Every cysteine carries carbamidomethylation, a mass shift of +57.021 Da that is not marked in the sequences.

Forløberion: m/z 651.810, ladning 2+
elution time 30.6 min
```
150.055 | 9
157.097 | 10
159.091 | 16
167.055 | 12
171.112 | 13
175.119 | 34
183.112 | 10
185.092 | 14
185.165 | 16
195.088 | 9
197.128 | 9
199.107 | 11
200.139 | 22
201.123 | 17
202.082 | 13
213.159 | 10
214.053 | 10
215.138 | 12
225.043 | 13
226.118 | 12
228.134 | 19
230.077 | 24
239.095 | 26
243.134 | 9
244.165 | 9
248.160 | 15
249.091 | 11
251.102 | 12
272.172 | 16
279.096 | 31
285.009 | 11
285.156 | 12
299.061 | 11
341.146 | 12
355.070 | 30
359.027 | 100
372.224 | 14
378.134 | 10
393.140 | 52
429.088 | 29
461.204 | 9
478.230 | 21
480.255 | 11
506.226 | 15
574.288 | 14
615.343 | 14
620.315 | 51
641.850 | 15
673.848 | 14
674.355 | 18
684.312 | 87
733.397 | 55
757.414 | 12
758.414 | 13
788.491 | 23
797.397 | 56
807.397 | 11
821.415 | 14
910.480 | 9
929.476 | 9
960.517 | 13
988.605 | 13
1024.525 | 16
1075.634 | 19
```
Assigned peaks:
- 175.119: y1
- 480.255: y4
- 684.312: y6
- 797.397: y7
- 910.480: y8
- 1024.525: y9
- 279.096: b2
- 393.140: b3
- 506.226: b4
- 620.315: y6-CH4SO
- 733.397: y7-CH4SO
- 251.102: a2
- 478.230: a4
Top hit: YDNLIGM[Oxidation]FGTR
Match probability: 0.99
Modifications: oxidation on M7 | Formula: C57H87N15O18S | Monoisotopic mass: 1301.6074 Da | Backbone bonds with an ion: 6 of 10 | Neutral mass: 1301.605 Da | Stretches of unproven order: Y1-D2, G6-M7, F8-T10

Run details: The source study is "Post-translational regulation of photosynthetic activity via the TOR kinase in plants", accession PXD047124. Sampled organism(s): Nicotiana benthamiana. The digestion used trypsin. Instrument: Q Exactive, HCD.